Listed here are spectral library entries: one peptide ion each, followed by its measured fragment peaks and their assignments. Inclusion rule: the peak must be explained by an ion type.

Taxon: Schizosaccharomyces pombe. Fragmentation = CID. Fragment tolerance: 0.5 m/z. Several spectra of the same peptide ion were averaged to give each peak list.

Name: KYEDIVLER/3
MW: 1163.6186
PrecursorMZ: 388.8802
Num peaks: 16
175.10 6 y(1)
209.10 16 y(3)++
258.70 47 y(4)++
274.20 12 b(2)-H2O
304.20 23 y(2)
325.20 11 b(5)++
374.60 77 b(6)++
417.30 100 y(3)
418.20 11 y(3) isotope
431.30 7 b(7)++
516.30 32 y(4)
517.40 5 y(4) isotope
536.30 14 b(4)
649.30 75 b(5)
650.30 11 b(5) isotope
748.40 15 b(6)
Conf.: 0.99

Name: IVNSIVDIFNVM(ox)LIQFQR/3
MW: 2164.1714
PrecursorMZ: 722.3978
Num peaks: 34
303.30 9 y(2)
450.30 49 y(3)
476.40 8 y(7)++
509.30 16 b(5)-H2O
525.80 8 y(8)++
527.30 26 b(5)
561.30 9 y(4)-NH3
578.40 72 y(4)
579.40 13 y(4) isotope
582.80 8 y(9)++
608.00 11 b(11)++
626.40 16 b(6)
656.50 44 y(10)++
681.50 13 b(12)++
691.40 26 y(5)
692.60 8 y(5) isotope
713.20 19 y(11)++
738.00 17 b(13)++
741.40 9 b(7)
770.50 15 y(12)++
794.50 33 b(14)++
804.50 16 y(6)
820.10 100 y(13)++
837.50 15 b(8)-NH3
849.70 8 b(15)-H2O++
854.50 26 b(8)
855.40 8 b(8) isotope
858.60 12 b(15)++
876.70 9 y(14)++
932.20 20 b(16)++
951.40 19 y(7)
952.40 8 y(7) isotope
976.90 33 y(16)++
1214.60 13 b(11)
Conf.: 0.99

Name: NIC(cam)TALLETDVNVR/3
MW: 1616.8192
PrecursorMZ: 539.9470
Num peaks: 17
200.10 35 a(2)
228.10 39 b(2)
388.40 64 y(3) or b(3)
458.30 39 b(8)++
473.30 24 y(8)++
487.40 55 y(4)
560.30 18 b(5)
602.50 62 y(5)
615.70 31 y(11)++ or b(11)++
655.30 17 b(6)-H2O
656.40 29 b(6)-NH3
673.30 100 b(6) or b(12)++
703.40 70 y(6)
722.40 28 b(13)++
832.40 22 y(7)
898.50 16 b(8)-NH3
927.50 16 y(8)-H2O
Conf.: 0.99